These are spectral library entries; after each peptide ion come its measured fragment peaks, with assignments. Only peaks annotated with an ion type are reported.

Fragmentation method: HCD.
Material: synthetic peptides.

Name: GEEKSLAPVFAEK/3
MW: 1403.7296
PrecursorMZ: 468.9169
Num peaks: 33
120.081 37 Imm-F
129.102 60 y1-H2O
130.086 19 y1-NH3
147.113 32 y1
159.077 22 a2
169.134 64 int. PV-CO
187.071 23 b2
191.118 13 int. FA-CO
197.128 50 int. PV
219.113 27 int. FA
247.144 12 int. VF
258.145 58 y2-H2O
276.155 30 y2
316.114 8 b3
318.181 9 int. VFA
329.181 10 y3-H2O
344.196 34 int. PVF
345.695 28 y6²⁺
347.192 47 y3
348.155 13 int. FAE
400.256 9 int. KSLA
415.235 17 int. APVF
444.208 10 b4
494.261 100 y4
513.229 12 b5-H2O
531.241 17 b5
544.277 11 int. PVFAE
593.330 37 y5
616.329 8 a6
626.314 12 b6-H2O
644.325 18 b6
690.382 48 y6
715.362 26 b7
Conf.: 99%

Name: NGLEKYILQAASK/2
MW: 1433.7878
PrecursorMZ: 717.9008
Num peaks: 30
101.070 12 Imm-Q
129.102 100 y1-H2O
130.086 25 y1-NH3
136.075 12 Imm-Y
144.076 12 a2
147.113 44 y1
172.072 73 b2
216.135 18 y2-H2O
234.145 59 y2
240.134 45 int. EK-H2O
242.149 16 int. LQ
257.161 15 a3
258.144 12 int. EK
268.128 18 b3-NH3
285.155 62 b3
305.182 31 y3
313.186 12 int. LQA
376.219 36 y4
414.196 14 b4
487.251 14 y5-NH3
504.277 25 y5
617.363 39 y6
688.330 12 b6-NH3
705.355 27 b6
730.445 26 y7
818.439 21 b7
893.510 40 y8
931.523 14 b8
1021.603 19 y9
1150.639 16 y10
Conf.: 99%

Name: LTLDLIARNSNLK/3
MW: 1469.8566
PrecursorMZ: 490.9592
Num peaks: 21
129.102 53 y1-H2O
130.086 28 y1-NH3
147.113 42 y1
187.144 100 a2
197.129 27 b2-H2O
201.123 33 int. LD-CO
215.139 57 b2
229.118 23 int. LD
260.196 13 y2
330.166 30 int. TLD
342.202 14 int. LDL
514.814 28 y9²⁺
572.328 21 y10²⁺
628.870 23 y11²⁺
679.394 19 y12²⁺
785.429 21 y7-NH3
802.448 45 y7
898.518 14 y8-NH3
915.540 31 y8
1028.617 14 y9
1143.646 24 y10
Conf.: 99%